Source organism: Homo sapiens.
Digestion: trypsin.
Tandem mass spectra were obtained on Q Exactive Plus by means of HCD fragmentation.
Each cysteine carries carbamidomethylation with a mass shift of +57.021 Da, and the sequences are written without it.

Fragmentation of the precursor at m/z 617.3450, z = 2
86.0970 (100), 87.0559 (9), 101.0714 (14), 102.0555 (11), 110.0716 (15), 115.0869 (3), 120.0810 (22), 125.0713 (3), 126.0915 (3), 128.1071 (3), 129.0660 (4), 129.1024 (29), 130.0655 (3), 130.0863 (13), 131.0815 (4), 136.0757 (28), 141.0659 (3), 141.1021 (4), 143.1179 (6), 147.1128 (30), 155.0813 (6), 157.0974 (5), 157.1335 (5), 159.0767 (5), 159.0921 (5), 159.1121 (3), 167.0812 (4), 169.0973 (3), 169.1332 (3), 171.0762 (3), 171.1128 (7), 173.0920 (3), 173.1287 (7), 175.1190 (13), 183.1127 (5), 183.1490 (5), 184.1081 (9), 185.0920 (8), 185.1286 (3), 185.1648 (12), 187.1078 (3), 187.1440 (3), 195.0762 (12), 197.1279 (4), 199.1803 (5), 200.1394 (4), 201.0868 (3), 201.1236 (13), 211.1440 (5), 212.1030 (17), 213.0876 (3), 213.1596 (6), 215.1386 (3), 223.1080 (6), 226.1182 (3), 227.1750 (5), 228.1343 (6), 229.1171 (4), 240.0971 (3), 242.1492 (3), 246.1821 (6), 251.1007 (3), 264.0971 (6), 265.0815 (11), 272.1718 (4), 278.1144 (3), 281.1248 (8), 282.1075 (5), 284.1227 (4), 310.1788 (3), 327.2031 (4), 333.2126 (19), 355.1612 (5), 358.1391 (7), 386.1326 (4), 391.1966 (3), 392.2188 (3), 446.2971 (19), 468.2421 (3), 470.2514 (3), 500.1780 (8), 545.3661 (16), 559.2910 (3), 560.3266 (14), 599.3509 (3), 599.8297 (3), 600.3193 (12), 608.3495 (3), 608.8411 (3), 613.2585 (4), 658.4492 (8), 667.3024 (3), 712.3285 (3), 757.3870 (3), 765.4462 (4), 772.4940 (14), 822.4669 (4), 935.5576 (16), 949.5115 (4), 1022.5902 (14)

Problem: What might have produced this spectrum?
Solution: NPSYNLVISVK
Estimated probability: 0.99

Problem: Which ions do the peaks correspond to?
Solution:
147.1128 → y1 +K
246.1821 → y2 +V
333.2126 → y3 +S
446.2971 → y4 +I
545.3661 → y5 +V
658.4492 → y6 +L
772.4940 → y7 +N
935.5576 → y8 +Y
1022.5902 → y9 +S
560.3266 → y10²⁺ +P
212.1030 → b2 +NP
129.1024 → y1-H2O
130.0863 → y1-NH3
195.0762 → b2-NH3
281.1248 → b3-H2O
282.1075 → b3-NH3
87.0559 → a1
184.1081 → a2
157.0974 → internal-PS-CO
159.1121 → internal-SV-CO
167.0812 → internal-PS-H2O
169.0973 → internal-SV-H2O
173.1287 → internal-IS-CO
183.1127 → internal-IS-H2O
185.0920 → internal-PS
185.1648 → internal-LV-CO
187.1078 → internal-SV
200.1394 → internal-NL-CO
201.1236 → internal-IS
213.1596 → internal-LV
223.1080 → internal-SY-CO
228.1343 → internal-NL
251.1007 → internal-SY
278.1144 → internal-YN
327.2031 → internal-NLV
391.1966 → internal-YNL
86.0970 → L/I immonium
136.0757 → Y immonium

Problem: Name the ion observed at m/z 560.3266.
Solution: For m/z 560.3266, the assignment is y10²⁺: the last 10 residues (PSYNLVISVK), charge 2+.

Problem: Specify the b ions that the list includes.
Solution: b2.